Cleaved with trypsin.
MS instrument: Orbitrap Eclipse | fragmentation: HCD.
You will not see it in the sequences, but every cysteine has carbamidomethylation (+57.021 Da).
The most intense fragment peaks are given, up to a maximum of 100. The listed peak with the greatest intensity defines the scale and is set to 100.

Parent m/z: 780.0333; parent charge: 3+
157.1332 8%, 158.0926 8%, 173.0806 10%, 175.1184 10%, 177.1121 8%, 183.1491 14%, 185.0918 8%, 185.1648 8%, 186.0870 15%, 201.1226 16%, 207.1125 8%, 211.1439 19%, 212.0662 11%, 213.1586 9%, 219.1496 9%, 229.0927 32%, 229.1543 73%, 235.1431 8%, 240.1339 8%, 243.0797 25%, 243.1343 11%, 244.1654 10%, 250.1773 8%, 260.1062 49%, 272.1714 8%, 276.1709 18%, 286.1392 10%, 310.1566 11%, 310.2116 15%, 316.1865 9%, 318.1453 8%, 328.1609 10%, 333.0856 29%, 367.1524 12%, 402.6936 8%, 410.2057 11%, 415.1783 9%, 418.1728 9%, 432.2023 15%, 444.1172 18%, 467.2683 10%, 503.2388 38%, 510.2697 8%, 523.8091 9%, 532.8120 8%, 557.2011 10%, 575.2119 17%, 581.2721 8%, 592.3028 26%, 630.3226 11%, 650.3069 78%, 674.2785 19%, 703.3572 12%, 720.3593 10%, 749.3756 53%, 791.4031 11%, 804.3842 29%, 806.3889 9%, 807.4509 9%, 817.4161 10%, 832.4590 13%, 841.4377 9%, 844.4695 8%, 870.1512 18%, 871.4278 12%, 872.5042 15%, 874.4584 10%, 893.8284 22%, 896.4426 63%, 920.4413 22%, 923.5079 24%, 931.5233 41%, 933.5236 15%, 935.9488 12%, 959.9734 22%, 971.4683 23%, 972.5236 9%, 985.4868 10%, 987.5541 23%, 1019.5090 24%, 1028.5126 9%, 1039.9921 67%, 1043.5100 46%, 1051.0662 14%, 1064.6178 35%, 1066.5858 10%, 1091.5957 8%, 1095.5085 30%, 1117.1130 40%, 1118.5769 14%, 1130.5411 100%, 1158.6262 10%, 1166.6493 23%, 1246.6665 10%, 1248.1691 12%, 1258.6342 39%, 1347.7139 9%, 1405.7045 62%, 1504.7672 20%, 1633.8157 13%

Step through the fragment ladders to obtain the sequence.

The uncharged mass of the precursor at m/z 780.0333 (3+) is 2337.078 Da.

Here is the y series, read from the C-terminus and starting from water plus a proton (19.018):
y1 175.1184: +156.1006 = R
y2 272.1714: +97.0530 = P
y3 432.2023: +160.0309 = C(+57.02)
y4 503.2388: +71.0365 = A
y5 650.3069: +147.0681 = F
y6 749.3756: +99.0687 = V
y7 896.4426: +147.0670 = F
y8 1043.5100: +147.0674 = F
y9 1130.5411: +87.0311 = S
y10 1258.6342: +128.0931 = K
y11 1405.7045: +147.0703 = F
y12 1504.7672: +99.0627 = V
y13 1633.8157: +129.0485 = E
From the final y ion to the whole peptide (MH+): 704.27 = an unresolved gap

These singly charged ions give only part of the sequence: [704.27]EVFKSFFVFACPR.

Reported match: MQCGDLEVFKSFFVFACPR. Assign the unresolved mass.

704.27 Da is MQC[Carbamidomethyl]GDL, whose residues add up to 704.262.
Peptide mass: 2337.074 Da (calculated).

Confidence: 99%
Explained peaks: 158.0926 (y1-17); 175.1184 (y1); 243.0797 (b2-17); 243.1343 (int LE); 260.1062 (b2); 272.1714 (y2); 276.1709 (int FK); 286.1392 (int GDL); 333.0856 (int CGD); 415.1783 (y3-17); 432.2023 (y3); 503.2388 (y4); 510.2697 (int FKSF); 650.3069 (y5); 703.3572 (y11^2); 749.3756 (y6); 817.4161 (y13^2); 896.4426 (y7); 959.9734 (y16^2); 1039.9921 (y17^2); 1043.5100 (y8); 1095.5085 (y18-17^2); 1130.5411 (y9); 1258.6342 (y10); 1405.7045 (y11); 1504.7672 (y12); 1633.8157 (y13)